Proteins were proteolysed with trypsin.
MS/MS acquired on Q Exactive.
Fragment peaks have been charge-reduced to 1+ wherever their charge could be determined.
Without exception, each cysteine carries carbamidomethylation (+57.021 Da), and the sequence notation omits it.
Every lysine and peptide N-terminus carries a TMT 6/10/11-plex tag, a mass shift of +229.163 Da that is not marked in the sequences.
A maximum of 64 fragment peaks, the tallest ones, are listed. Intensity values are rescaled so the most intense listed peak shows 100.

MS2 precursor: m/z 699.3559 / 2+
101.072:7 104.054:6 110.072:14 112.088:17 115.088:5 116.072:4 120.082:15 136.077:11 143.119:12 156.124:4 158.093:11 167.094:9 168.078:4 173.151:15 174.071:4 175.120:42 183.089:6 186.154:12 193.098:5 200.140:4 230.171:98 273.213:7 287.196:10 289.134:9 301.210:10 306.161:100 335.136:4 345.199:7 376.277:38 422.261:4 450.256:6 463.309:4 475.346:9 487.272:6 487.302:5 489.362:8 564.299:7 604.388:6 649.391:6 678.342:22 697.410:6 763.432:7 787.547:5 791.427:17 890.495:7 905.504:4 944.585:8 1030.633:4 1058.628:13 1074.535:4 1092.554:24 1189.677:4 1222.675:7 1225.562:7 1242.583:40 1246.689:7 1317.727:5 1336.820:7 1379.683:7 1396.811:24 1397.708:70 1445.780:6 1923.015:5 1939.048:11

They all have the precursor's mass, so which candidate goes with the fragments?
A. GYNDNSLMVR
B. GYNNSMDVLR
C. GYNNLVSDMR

The answer is C, GYNNLVSDMR. The b and y ion matches total 4 for A, 5 for B and 9 for C.

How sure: near certain, 99%
Annotation: y1 (175.120) | y2 (306.161) | b1 (287.196) | b2 (450.256) | b3 (564.299) | b4 (678.342) | b5 (791.427) | b6 (890.495) | b8 (1092.554) | y1-NH3 (158.093) | y2-NH3 (289.134) | b8-H2O (1074.535) | a2 (422.261) | a5 (763.432) | parent (1397.708) | imm. M (104.054) | imm. R-NH3 (112.088) | imm. Y (136.077) | tag ion (230.171)